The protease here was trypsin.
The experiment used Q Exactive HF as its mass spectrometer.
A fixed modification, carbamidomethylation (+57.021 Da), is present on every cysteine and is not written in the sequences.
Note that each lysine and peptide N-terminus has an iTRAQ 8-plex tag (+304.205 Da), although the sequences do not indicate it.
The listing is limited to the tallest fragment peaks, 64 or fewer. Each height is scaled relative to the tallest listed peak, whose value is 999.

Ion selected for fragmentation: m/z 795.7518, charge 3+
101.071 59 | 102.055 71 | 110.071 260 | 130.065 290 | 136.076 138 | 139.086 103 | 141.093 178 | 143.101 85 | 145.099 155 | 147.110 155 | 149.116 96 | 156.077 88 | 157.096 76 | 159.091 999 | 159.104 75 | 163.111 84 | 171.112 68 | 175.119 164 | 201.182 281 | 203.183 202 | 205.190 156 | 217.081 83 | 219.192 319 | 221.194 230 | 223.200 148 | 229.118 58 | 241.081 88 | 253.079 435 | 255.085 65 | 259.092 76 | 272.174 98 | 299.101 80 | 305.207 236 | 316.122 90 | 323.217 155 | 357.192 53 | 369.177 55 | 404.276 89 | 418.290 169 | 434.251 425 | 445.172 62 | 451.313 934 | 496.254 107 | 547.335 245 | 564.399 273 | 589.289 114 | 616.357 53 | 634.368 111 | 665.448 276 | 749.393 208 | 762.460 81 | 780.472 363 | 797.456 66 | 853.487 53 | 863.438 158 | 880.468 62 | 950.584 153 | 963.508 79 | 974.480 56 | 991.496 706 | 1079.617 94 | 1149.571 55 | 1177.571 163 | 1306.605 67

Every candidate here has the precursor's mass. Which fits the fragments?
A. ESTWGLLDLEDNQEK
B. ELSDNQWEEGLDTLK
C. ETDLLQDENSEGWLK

Final answer: B, ELSDNQWEEGLDTLK. Matched b and y ions per candidate: 2 for A, 14 for B and 3 for C.

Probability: 0.99
What each peak is: Imm-W at 159.091 | y1 at 451.313 | b6 at 991.496 | b1 at 434.251 | y4 at 780.472 | y3 at 665.448 | y2 at 564.399 | b2 at 547.335 | b4 at 749.393 | b7 at 1177.571 | b5 at 863.438 | y6 at 950.584 | b3 at 634.368 | y7 at 1079.617 | EE-H2O internal at 241.081 | DT internal at 217.081 | y4-H2O at 762.460 | EE internal at 259.092 | Imm-E at 102.055 | GL internal at 171.112 | b8 at 1306.605 | WEE internal at 445.172 | Imm-Q at 101.071 | LD internal at 229.118 | b6-NH3 at 974.480 | a7 at 1149.571 | b3-H2O at 616.357